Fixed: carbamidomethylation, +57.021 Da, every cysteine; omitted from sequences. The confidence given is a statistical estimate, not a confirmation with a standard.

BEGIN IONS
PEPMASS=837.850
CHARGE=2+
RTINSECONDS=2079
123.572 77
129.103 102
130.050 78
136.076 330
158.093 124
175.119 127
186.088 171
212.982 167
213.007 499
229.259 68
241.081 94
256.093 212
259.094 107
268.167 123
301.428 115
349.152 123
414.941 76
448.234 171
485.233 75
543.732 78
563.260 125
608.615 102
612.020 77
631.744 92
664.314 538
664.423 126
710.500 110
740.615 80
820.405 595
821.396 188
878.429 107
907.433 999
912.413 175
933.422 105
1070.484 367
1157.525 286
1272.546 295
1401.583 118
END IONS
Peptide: GSEEDSYSGVTDCIR [99%]
Modifications: only the fixed ones; Molecular formula: C66H103N19O30S; Calculated monoisotopic mass: 1673.6839 Da; Intensity explained: 61%; Backbone bonds with an ion: 10 of 14; Source protein: Mitochondrial glutamate carrier 1 (slc25a22a, A0AC58IWX0); Protein positions: 250-264; Precursor neutral mass: 1673.685 Da; Order not fixed by the main ion series: G1-E3, G9-V10, C13-I14
Explained peaks:
| m/z | ion |
|---|---|
| 136.08 | Imm-Y |
| 158.09 | y1-NH3 |
| 175.12 | y1 |
| 241.08 | EE-H2O internal |
| 256.09 | b3-H2O |
| 259.09 | EE internal |
| 448.23 | y3 |
| 563.26 | y4 |
| 664.31 | y5 |
| 820.41 | y7 |
| 907.43 | y8 |
| 1070.48 | y9 |
| 1157.53 | y10 |
| 1272.55 | y11 |
| 1401.58 | y12 |

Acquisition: Sample from Danio rerio. Conditions of this sample: material: gastrointestinal tract. The peptides result from digestion with trypsin. Mass spectrometer Q Exactive HF, fragmentation HCD.